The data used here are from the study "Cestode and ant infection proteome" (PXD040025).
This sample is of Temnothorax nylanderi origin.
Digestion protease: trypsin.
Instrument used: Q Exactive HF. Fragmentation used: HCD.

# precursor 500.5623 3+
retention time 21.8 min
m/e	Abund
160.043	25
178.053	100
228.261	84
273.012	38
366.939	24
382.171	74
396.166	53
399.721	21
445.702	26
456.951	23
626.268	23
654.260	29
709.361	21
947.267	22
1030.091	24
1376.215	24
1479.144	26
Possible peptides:
1) H[Carbamidomethyl]IDC[Carbamidomethyl]AHVYGNEK, 15%
2) [Carbamidomethyl]-HIDC[Carbamidomethyl]AHVYGNEK, 15%
The doubt is over which residue is modified.
Observed mass: 1498.665 Da
Marked peaks, taking the likeliest candidate: b6^2 (396.166), b5 (654.260), b7^2 (445.702), a5 (626.268), y6 (709.361)